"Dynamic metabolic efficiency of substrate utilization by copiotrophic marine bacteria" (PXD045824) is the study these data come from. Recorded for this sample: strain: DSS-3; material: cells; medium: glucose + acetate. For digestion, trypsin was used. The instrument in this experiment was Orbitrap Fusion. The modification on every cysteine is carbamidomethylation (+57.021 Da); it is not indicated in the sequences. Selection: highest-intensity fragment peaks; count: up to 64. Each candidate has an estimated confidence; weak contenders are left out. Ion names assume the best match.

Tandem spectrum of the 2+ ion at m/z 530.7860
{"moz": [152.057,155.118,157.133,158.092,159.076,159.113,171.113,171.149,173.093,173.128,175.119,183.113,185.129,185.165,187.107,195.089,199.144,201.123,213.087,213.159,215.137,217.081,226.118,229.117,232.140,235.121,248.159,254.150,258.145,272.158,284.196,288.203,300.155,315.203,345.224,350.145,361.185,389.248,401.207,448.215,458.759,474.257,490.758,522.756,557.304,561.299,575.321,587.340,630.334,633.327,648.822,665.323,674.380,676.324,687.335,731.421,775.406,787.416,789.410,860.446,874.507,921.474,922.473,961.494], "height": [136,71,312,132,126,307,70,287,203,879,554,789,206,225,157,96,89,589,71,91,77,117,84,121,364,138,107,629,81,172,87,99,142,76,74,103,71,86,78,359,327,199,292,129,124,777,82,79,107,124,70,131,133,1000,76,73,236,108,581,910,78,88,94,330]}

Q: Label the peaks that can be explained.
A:
y1 175.119
y2 232.140
y3 361.185
y4 448.215
y5 561.299
y6 676.324
y7 789.410
y8 860.446
y9 961.494
b2 201.123
b3 272.158
y1-NH3 158.092
b2-H2O 183.113
b3-H2O 254.150
a2 173.128
int AL-CO 157.133
int TA 173.093
int AL 185.129
int SE 217.081
int LD 229.117
int ALD 300.155

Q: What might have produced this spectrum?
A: VTALDISEGR [very strong, 99%]

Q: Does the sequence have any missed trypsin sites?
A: No site was missed.